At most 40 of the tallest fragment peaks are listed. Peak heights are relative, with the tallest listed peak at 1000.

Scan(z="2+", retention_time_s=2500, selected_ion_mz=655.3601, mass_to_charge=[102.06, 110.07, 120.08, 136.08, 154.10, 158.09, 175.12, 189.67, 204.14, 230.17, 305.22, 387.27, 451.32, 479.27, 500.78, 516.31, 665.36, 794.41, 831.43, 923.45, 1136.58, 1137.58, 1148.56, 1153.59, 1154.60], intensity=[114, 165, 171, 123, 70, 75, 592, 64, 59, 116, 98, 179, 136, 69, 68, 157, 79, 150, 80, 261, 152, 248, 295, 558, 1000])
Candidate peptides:
1) [TMTpro]-SSWEELVR: very strong
Theoretical neutral mass: 1308.6999 Da
Error: +4.4 ppm
Intensity explained: 36%
Source protein: Ubiquitin carboxyl-terminal hydrolase 25 (Usp25, P57080)
Taxon: Mus musculus
Order taken from the database: S1-S2, L6-V7
Labelled peaks:
* 102.06 = imm E
* 158.09 = y1-NH3
* 175.12 = y1
* 305.22 = cleaved tag
* 387.27 = y3
* 479.27 = b2
* 516.31 = y4
* 665.36 = b3
* 794.41 = b4
* 831.43 = y6
* 923.45 = b5

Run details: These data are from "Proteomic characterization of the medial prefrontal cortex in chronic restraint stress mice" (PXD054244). The sample comes from Mus musculus. Conditions of this sample: material: medial prefrontal cortex. The digestion used trypsin. MS instrument: Orbitrap Fusion Lumos.